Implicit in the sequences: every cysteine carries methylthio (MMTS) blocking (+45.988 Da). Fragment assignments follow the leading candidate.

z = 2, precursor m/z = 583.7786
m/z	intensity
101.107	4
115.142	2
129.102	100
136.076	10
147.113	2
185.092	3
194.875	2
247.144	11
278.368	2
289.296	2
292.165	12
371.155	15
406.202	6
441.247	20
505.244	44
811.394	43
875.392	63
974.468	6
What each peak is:
a1	101.107
y1-H2O	129.102
imm. Y	136.076
y1	147.113
b2	292.165
internal PSAD	371.155
y4-CH4SO	441.247
y4	505.244
y8-CH4SO	811.394
y8	875.392
Candidates, best first:
1. KYPSADPNM(ox)K - 0.90
Modifications: oxidation on M9
Elemental formula: C50H79N13O17S
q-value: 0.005
Order taken from the database: K1-Y2, P3-D6, P7-M9

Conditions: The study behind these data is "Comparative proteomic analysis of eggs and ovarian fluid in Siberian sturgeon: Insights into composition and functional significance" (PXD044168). Species: Acipenser baerii. The enzyme used for digestion was trypsin. The experiment used Orbitrap Exploris 480 as its mass spectrometer.